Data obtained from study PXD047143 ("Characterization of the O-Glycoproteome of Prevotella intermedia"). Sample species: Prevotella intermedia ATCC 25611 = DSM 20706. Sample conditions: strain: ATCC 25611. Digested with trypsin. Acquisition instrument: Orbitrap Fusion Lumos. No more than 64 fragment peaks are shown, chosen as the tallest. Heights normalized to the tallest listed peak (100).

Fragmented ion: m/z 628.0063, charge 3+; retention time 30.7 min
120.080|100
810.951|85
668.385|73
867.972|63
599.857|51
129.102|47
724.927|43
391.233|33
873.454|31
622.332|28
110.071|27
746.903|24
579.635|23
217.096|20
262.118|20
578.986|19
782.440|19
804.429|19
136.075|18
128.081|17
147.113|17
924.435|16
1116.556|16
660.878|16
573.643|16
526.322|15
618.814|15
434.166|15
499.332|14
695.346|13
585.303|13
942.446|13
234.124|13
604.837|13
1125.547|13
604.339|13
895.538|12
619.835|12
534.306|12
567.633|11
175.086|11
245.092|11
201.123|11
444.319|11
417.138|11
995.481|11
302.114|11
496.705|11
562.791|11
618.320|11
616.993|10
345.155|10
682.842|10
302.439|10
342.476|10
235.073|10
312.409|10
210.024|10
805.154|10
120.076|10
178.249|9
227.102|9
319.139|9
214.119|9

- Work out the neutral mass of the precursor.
  By the relation M = (m/z − 1.00728) × 3, M is 1880.997 Da.

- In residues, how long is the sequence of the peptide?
  It contains 16 residues.

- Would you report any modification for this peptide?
  No reportable modification.

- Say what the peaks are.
  110.071 [Imm-H], 120.080 [Imm-F], 129.102 [y1-H2O], 147.113 [y1], 234.124 [a2], 245.092 [b2-NH3], 262.118 [b2], 302.114 [b3-NH3], 319.139 [b3], 391.233 [y7-NH3(2+)], 417.138 [b4-NH3], 434.166 [b4], 499.332 [y4], 526.322 [y9(2+)], 578.986 [y15(3+)], 599.857 [y10(2+)], 622.332 [parent-NH3(3+)], 668.385 [y11(2+)], 724.927 [y12(2+)], 782.440 [y13(2+)], 810.951 [y14(2+)], 867.972 [y15(2+)], 895.538 [y8]

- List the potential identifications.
  #1 FNGDIHFRPGEIPVRK: very high